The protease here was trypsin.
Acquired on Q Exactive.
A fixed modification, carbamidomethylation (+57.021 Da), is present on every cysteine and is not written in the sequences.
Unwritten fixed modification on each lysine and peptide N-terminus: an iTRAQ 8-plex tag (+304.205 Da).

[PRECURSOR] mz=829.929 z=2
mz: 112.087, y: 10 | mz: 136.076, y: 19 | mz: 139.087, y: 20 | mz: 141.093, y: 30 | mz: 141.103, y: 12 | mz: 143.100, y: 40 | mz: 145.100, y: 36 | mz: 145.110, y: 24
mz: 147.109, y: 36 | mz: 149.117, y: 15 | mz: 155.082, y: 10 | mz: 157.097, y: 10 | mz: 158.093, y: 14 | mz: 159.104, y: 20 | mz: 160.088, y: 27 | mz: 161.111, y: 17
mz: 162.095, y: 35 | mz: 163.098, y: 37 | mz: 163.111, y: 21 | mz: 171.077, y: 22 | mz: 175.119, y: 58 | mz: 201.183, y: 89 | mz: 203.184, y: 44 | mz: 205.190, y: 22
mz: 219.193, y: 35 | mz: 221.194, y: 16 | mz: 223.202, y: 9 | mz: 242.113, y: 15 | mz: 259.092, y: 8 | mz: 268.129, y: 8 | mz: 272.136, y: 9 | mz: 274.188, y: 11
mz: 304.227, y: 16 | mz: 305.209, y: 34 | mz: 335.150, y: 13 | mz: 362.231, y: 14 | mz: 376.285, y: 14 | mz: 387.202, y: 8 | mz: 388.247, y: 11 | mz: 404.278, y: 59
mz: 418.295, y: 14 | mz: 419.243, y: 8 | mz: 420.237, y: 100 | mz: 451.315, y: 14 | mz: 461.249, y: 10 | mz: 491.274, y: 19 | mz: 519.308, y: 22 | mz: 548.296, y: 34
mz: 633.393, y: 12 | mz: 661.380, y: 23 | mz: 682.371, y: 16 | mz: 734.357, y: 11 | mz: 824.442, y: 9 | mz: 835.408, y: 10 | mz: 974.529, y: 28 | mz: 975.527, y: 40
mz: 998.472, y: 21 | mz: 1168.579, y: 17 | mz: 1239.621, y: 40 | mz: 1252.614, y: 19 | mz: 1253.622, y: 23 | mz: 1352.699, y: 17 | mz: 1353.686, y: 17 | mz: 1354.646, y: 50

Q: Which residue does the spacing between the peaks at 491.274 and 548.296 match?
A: Spacing 57.022 -> glycine (G), residue mass 57.021.

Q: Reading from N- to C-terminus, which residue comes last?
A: R, arginine.

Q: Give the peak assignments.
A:
175.119 y1+
461.249 y4+
734.357 y6+
835.408 y7+
998.472 y8+
1168.579 y10+
1239.621 y11+
420.237 b1+
491.274 b2+
548.296 b3+
661.380 b4+
824.442 b5+
158.093 y1-NH3+
272.136 y2-NH3+
1352.699 b10-H2O+
112.087 Imm-R-NH3
136.076 Imm-Y

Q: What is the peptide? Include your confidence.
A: DAGIYTCIATNR
Confidence in the match: almost certain, 99%

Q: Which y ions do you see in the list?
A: y1, y4, y6, y7, y8, y10 and y11.

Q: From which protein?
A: Palladin (PALLD, Q8WX93), residues 1202 to 1213.